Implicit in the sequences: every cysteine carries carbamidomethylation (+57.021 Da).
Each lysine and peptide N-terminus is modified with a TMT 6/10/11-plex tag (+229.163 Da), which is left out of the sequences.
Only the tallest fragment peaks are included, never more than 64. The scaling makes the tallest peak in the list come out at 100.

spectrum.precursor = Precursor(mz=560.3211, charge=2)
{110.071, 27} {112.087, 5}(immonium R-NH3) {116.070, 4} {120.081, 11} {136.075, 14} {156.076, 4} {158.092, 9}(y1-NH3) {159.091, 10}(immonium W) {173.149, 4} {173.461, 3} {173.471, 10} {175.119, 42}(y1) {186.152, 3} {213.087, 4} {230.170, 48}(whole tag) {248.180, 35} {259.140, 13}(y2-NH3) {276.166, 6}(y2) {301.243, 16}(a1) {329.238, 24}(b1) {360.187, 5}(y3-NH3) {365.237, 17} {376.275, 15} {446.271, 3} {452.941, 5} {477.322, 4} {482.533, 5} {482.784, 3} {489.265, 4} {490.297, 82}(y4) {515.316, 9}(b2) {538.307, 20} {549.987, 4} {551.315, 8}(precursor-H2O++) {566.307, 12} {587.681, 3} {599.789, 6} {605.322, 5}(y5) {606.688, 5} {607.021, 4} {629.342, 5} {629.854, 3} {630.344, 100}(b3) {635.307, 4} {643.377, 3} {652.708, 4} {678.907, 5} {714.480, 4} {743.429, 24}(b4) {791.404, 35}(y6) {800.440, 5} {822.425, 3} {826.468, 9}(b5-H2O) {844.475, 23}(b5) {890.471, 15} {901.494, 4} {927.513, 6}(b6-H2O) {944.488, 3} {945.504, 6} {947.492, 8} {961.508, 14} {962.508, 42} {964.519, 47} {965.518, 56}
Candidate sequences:
#1 VWDLTTR (confidence 99%)
Modifications: only the fixed ones; Elemental formula: C48[13C]4H83N12[15N]O14; Precursor mass error: -0.9 ppm; Share of listed intensity explained: 51%; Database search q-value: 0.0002; Species: Chaetomium thermophilum

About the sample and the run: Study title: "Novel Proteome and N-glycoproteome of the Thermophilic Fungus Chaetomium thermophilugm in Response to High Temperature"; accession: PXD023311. The sample derives from Thermochaetoides thermophila. Experimental condition: strain: CGMCC 3.17990; material: mycelium; medium: CCM medium; time: 3 days growth; temperature: 30, 50 and 55 °C mixed in one TMT set; fraction: 15. The protein sample was treated with trypsin for digestion. Acquisition: HCD on Q Exactive Plus.